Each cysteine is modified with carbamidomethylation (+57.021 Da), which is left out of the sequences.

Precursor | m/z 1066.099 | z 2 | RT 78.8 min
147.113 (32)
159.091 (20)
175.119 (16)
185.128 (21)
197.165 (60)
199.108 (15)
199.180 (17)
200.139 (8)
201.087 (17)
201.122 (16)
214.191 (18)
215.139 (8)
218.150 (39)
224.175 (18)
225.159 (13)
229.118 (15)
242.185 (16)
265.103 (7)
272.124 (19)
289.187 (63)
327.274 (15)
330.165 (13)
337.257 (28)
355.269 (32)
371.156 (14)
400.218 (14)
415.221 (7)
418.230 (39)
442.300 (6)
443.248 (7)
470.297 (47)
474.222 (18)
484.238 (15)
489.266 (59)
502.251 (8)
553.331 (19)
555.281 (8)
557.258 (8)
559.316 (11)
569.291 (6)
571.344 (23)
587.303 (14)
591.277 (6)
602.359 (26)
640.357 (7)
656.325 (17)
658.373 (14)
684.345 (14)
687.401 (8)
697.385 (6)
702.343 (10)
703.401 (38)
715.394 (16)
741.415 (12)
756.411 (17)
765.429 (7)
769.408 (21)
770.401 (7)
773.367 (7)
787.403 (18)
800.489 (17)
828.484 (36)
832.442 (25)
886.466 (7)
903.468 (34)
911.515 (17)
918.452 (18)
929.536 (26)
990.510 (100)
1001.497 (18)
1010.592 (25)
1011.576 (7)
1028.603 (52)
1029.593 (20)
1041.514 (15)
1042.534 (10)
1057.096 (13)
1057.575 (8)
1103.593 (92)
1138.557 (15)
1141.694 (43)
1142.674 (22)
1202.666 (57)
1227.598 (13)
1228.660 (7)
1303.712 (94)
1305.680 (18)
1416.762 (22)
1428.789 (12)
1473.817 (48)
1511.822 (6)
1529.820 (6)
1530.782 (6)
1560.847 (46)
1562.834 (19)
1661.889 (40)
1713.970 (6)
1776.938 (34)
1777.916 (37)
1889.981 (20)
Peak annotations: none made
Interpretation: unassigned
Measured neutral mass: 2130.183 Da

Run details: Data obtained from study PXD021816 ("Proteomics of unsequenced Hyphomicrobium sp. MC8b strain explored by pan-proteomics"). The sample was prepared from Hyphomicrobium sp. MC8b. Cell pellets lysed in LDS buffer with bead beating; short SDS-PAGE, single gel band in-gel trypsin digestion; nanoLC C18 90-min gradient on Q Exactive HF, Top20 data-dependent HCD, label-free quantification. Proteolysis was carried out with trypsin. Note that the instrument was Q Exactive HF.